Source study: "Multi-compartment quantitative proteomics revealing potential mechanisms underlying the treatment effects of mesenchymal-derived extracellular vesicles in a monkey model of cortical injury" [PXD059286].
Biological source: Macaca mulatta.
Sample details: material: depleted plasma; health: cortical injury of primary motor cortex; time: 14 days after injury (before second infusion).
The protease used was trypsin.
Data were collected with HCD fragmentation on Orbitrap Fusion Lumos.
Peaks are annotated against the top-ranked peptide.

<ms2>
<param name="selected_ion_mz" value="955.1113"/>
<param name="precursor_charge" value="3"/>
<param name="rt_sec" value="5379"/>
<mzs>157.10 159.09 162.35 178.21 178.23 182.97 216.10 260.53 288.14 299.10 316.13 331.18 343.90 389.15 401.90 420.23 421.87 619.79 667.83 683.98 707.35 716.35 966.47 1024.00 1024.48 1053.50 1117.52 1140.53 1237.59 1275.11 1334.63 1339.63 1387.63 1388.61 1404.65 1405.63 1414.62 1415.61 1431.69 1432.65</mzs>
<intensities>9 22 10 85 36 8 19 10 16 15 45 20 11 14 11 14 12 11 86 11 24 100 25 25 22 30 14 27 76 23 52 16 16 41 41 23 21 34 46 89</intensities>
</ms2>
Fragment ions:
m/z 420.23: y(3) +C[Carbamidomethyl]LK
m/z 966.47: y(8)
m/z 1053.50: y(9) +S
m/z 1140.53: y(10) +S
m/z 1237.59: y(11) +P
m/z 1334.63: y(12) +P
m/z 667.83: y(12)(2+)
m/z 1431.69: y(13) +P
m/z 716.35: y(13)(2+)
m/z 1024.00: y(18)(2+)
m/z 316.13: b(2) +WE
m/z 1432.65: b(11)
m/z 707.35: y(13)-H2O(2+)
m/z 1414.62: b(11)-H2O
m/z 1415.61: b(11)-NH3
m/z 288.14: a(2)
m/z 1404.65: a(11)
m/z 389.15: internal LC[Carbamidomethyl]D
m/z 159.09: imm. W
Peptide: WELC[Carbamidomethyl]DIPRC[Carbamidomethyl]TTPPPSSGPTYQC[Carbamidomethyl]LK (prob. 0.90)
Molecular formula: C124H191N33O39S3
Calculated monoisotopic mass: 2862.3139 Da
Precursor mass error: -0.6 ppm
Share of listed intensity explained: 65%
Bond coverage: 9 of 23
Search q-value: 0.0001
Species: Macaca mulatta